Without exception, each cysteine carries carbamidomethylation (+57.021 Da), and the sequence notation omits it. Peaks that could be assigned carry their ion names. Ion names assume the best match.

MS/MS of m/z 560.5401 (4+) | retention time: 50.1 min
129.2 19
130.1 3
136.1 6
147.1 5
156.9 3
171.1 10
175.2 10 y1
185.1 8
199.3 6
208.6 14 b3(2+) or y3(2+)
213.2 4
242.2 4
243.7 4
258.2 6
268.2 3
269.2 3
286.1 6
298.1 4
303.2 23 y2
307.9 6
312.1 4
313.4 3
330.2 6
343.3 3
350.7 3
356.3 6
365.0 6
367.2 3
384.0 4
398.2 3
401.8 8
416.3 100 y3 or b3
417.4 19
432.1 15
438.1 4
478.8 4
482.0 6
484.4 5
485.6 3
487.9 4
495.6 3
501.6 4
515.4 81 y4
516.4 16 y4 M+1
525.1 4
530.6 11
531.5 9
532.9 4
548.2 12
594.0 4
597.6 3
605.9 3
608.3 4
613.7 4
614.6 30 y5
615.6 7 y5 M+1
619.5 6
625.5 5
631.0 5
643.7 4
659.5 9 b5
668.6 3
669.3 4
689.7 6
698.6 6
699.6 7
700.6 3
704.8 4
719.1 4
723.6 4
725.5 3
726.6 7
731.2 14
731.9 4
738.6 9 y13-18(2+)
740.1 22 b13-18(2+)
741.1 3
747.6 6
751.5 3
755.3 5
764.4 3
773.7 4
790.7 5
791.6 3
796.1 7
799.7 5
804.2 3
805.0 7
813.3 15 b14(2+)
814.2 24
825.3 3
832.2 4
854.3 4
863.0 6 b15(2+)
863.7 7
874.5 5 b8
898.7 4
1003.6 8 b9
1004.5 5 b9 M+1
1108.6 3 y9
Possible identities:
  KWTDQSGAEKYTTEVVLQR (confidence 0.99)
Modified residues: none
Elemental formula: C98H155N27O33
Precursor mass error: +1.4 ppm
Bonds covered: 8 of 18
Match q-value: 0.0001
Neutral mass: 2238.131 Da
Order not shown by the fragments: K1-Q5, S6-A8, Y11-E14, V16-L17

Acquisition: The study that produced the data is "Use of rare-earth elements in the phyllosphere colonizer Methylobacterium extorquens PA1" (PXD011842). The sample was sourced from Methylorubrum extorquens PA1. Recorded for this sample: strain: PA1; material: bacterial cells. Digestion: trypsin. Fragmentation: HCD; instrument: Orbitrap Fusion. MS2 resolution: low (0.5 m/z tolerance).